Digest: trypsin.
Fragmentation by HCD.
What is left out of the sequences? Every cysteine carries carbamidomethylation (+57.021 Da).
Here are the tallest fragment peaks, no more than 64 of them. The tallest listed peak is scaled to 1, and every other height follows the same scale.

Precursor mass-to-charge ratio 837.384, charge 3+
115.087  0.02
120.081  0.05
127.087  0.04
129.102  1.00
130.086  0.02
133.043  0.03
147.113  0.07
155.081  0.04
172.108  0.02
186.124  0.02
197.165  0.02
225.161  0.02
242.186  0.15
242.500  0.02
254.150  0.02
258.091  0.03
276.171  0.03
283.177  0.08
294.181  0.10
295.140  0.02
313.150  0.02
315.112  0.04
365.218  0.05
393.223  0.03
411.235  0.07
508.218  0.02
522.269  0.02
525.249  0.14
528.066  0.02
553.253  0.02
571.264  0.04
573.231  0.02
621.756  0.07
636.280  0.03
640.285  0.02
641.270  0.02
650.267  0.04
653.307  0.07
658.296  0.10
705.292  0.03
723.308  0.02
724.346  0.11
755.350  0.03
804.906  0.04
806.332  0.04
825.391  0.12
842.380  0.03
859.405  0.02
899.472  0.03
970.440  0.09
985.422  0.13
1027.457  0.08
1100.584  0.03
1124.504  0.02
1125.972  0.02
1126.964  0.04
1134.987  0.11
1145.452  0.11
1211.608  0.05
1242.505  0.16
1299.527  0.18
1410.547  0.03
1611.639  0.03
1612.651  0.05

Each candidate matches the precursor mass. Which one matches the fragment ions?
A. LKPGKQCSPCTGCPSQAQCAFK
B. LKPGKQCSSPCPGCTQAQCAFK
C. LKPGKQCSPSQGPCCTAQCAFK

LKPGKQCSPSQGPCCTAQCAFK, option C.

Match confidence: firm
Labelled peaks: 147.113: y1, 294.181: y2, 365.218: y3, 525.249: y4, 653.307: y5, 724.346: y6, 825.391: y7, 985.422: y8, 1145.452: y9, 573.231: y9++, 1242.505: y10, 621.756: y10++, 1299.527: y11, 650.267: y11++, 806.332: y14++, 1134.987: y20++, 242.186: b2, 899.472: b8, 129.102: y1-H2O, 130.086: y1-NH3, 276.171: y2-H2O, 508.218: y4-NH3, 636.280: y5-NH3, 1410.547: y12-NH3, 705.292: y12-H2O++, 1125.972: y20-H2O++, 225.161: b2-NH3, 127.087: internal-PG-CO, 155.081: internal-PG, 186.124: internal-GK, 258.091: internal-PC, 283.177: internal-KPG, 295.140: internal-PSQ-H2O, 313.150: internal-PSQ, 315.112: internal-GPC, 411.235: internal-PGKQ, 571.264: internal-PGKQC, 658.296: internal-PGKQCS, 120.081: immonium F, 133.043: immonium C(cam)